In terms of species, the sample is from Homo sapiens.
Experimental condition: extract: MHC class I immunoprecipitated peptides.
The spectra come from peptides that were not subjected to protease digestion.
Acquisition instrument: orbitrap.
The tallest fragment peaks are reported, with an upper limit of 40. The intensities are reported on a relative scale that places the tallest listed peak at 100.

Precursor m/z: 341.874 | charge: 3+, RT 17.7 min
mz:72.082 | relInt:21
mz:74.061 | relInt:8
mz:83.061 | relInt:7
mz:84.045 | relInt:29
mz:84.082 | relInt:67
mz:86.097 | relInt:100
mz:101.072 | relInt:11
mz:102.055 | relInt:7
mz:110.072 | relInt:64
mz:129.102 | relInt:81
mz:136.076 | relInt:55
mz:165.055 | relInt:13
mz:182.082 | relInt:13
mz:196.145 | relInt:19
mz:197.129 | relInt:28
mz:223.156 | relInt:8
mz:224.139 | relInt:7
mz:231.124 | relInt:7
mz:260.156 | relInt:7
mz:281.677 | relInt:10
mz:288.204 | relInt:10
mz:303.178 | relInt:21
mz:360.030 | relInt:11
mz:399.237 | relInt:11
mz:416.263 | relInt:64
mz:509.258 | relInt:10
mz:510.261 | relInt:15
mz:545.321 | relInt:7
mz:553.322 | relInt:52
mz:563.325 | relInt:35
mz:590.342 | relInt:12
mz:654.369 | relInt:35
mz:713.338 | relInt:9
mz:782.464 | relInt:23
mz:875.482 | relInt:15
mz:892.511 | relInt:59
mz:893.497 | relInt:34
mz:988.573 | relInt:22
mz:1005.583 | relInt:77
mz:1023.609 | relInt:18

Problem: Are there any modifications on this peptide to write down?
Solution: No modification to report.

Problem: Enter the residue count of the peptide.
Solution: Number of residues: 8.

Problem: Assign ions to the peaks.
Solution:
86.097 → imm L/I
84.082 → imm K-NH3
110.072 → imm H
416.263 → y(3)
892.511 → b(7)
553.322 → y(4)
654.369 → y(5)
84.045 → imm Q-NH3
782.464 → y(6)
1023.609 → precursor
875.482 → b(7)-NH3
590.342 → b(5)-H2O
101.072 → a(1)
399.237 → y(3)-NH3
288.204 → y(2)
74.061 → imm T
224.139 → b(2)-H2O

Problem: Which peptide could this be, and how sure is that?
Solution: QLKTHQRL - almost certain